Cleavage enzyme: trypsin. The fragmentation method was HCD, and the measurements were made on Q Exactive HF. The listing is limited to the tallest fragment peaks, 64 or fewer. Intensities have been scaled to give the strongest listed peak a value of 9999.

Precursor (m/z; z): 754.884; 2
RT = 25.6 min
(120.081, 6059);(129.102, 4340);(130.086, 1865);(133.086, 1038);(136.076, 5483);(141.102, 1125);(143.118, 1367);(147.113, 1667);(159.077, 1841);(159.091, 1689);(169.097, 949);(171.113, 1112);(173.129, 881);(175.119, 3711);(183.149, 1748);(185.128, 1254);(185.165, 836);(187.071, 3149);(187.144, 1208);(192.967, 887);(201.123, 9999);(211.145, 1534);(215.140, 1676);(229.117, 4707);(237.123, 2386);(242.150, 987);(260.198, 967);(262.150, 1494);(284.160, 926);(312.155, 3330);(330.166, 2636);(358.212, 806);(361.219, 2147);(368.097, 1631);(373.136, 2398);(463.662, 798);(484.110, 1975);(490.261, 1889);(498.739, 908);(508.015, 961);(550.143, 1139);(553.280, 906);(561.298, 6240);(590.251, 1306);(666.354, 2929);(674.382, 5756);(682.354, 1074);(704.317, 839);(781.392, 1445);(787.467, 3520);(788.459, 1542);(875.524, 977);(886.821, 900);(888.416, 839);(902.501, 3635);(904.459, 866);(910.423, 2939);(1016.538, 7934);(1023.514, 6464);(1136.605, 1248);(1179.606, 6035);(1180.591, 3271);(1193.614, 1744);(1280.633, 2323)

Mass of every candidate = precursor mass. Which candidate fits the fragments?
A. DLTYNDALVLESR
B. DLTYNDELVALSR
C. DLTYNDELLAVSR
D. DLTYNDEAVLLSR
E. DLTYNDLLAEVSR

Answer: E (DLTYNDLLAEVSR).

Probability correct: 0.99
Fragment matches: immonium Y = 136.076, y1 = 175.119, internal LA = 185.128, internal LT-CO = 187.144, a2 = 201.123, internal LT = 215.140, b2 = 229.117, y2 = 262.150, b3-H2O = 312.155, b3 = 330.166, y3 = 361.219, y4 = 490.261, y5 = 561.298, b5-NH3 = 590.251, y6 = 674.382, y7 = 787.467, y8 = 902.501, y9 = 1016.538, y10 = 1179.606, y11 = 1280.633